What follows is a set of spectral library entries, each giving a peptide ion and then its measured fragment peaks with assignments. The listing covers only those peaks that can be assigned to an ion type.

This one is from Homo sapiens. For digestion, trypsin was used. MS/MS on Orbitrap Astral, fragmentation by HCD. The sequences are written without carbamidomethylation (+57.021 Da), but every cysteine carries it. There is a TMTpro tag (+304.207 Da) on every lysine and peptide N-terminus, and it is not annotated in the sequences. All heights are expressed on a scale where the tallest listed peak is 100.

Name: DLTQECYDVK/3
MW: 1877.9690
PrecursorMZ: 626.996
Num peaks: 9
136.076 74 imm(Y)
305.217 26 cleaved tag
420.241 35 b1
451.320 97 y1
533.332 45 b2
550.387 100 y2
616.360 28 b3-H2O
634.370 44 b3
762.427 33 b4
How sure: 99%

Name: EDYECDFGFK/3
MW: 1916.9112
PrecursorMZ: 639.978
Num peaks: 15
120.080 100 imm(F)
136.076 18 imm(Y)
276.064 5 int CD
305.216 7 cleaved tag
423.135 7 int CDF
434.256 13 b1
451.319 47 y1
549.282 30 b2
598.387 28 y2
655.410 27 y3
712.347 27 b3
813.396 4 a4
841.392 24 b4
1001.419 5 b5
1116.447 24 b6
How sure: 99%

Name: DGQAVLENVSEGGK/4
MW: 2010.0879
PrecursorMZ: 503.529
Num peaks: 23
215.138 11 int LE-CO
226.082 18 int EN-H2O
226.163 27 y1++
243.133 30 int LE
244.092 18 int EN
254.675 18 y2++
305.212 21 cleaved tag
357.177 20 int LEN
382.219 12 y5-H2O++
420.242 16 b1
451.320 48 y1
456.245 14 int VLEN
477.262 11 b2
508.340 46 y2
565.362 88 y3
577.325 19 a3
605.321 91 b3
659.365 19 y10-H2O++
676.358 100 b4
775.427 62 b5
781.435 52 y5
888.509 15 b6
1017.558 12 b7
How sure: 99%